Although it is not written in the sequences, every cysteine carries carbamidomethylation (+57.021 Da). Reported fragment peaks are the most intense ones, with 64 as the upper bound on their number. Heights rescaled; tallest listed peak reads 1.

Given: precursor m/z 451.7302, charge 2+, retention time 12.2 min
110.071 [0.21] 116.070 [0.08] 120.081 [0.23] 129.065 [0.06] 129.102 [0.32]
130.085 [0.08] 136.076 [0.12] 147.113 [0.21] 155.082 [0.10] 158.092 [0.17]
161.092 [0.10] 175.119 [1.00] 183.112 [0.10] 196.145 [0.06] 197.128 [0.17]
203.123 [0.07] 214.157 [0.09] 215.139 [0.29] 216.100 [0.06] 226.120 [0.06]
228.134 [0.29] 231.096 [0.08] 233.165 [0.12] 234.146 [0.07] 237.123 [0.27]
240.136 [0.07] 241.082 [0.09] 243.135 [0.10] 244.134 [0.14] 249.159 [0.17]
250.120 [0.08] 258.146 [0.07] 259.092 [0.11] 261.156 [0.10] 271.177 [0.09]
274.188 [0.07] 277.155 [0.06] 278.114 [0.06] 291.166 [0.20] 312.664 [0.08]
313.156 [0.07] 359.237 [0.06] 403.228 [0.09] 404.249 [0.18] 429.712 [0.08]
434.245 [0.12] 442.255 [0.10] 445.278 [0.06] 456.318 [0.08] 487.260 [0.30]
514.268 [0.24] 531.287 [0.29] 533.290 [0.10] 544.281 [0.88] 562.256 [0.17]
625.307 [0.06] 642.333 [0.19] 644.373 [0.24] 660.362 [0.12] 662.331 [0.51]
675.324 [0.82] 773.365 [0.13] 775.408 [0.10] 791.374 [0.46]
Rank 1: AGVMGPAGSR 99%
PTMs: none | Formula: C36H63N13O12S | Monoisotopic mass: 901.4440 Da | Precursor mass error: +2.1 ppm | Bonds covered: 5 of 9 | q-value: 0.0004 | Source protein: Collagen alpha-2(I) chain (COL1A2, P02465) | Residues: 412-421 | Measured neutral mass: 901.446 Da
Assignments: 175.119 = y1, 544.281 = y6, 675.324 = y7, 487.260 = y5, 228.134 = b3, 158.092 = y1-NH3, 244.134 = y5(2+), 129.065 = b2

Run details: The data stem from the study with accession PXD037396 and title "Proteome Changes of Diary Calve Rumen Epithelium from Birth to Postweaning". Biological source: Bos taurus. Sample details: strain: Holstein; material: rumen epithelium. Digestion protease: trypsin. Spectra were acquired by HCD fragmentation; the instrument was Q Exactive HF.